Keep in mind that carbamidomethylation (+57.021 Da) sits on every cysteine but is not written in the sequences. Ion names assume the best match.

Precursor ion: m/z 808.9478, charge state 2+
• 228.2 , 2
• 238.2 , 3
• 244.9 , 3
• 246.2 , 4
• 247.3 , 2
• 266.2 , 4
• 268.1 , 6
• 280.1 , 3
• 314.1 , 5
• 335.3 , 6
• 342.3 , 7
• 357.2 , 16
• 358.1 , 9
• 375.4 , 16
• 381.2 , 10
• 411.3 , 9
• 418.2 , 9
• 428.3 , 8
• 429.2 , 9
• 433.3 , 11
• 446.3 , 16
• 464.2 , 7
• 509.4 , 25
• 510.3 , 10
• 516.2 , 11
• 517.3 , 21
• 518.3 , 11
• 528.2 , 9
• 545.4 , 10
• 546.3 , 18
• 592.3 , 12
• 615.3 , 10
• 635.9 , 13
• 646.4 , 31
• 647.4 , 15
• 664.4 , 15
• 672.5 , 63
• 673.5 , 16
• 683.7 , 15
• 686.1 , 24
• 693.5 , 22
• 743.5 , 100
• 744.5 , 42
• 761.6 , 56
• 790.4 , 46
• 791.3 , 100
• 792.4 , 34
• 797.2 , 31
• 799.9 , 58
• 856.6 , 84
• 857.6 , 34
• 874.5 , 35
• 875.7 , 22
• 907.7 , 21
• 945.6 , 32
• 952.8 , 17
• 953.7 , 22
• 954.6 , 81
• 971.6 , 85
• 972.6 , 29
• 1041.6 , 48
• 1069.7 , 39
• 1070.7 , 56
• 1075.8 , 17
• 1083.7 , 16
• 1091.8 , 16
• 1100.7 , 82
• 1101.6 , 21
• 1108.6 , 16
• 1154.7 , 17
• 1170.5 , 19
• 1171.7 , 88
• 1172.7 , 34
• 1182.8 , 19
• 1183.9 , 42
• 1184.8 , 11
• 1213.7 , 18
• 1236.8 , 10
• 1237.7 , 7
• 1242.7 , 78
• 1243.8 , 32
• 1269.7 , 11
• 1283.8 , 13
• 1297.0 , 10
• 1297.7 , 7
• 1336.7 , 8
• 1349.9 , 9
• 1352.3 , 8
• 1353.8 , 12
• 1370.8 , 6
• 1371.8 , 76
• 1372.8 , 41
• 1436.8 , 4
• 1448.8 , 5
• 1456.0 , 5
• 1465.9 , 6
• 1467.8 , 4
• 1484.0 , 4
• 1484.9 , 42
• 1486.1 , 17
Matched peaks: y4 509.4, y5 +Y 672.5, y6 +A 743.5, y7 +I 856.6, y8 +D 971.6, y9 +E 1100.7, y10 +A 1171.7, y11 +A 1242.7, y12 +E 1371.8, y13 +L 1484.9, b2 +K(+4.03)L 246.2, b3 +E 375.4, b4 +A 446.3, b5 +A 517.3, b6 +E 646.4, b7 +D 761.6, b8 +I 874.5, b9 +A 945.6, b10 +Y 1108.6, b11 +Q 1236.8, b12 +L 1349.9, b13 +S 1436.8, y9-NH3 1083.7, y10-NH3 1154.7, y13-NH3 1467.8, b2-H2O 228.2, b4-H2O 428.3, y3 or b7++ 381.2, prec-H2O++ 799.9, y4 13C 510.3, b6 13C 647.4, y5 13C 673.5, y6 13C 744.5, y7 13C 857.6, b8 13C 875.7, y8 13C 972.6, y9 13C 1101.6, y10 13C 1172.7, b11 13C 1237.7, y11 13C 1243.8, y12 13C 1372.8, y13 13C 1486.1
Best candidate: K(+4.03)LEAAEDIAYQLSR(+6.02), very high, 99%
Mods: a SILAC label on K1 and a heavy SILAC label on R14
Formula: C64[13C]6H111[2H]4N19O24
Theoretical neutral mass: 1615.8815 Da
Precursor mass error: -0.3 ppm
Explained intensity: 58%
Backbone bonds with an ion: 13 of 13
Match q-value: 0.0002
Organism: Homo sapiens
Measured neutral mass: 1615.881 Da

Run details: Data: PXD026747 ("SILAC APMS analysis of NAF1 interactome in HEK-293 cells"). The sample derives from Homo sapiens. Conditions of this sample: strain: Flp-In T-REx 293; material: cells; time: 3 h induction. enzyme=trypsin. Instrument for these spectra: LTQ Orbitrap Elite. The fragment scans are low resolution (about ±0.5 m/z).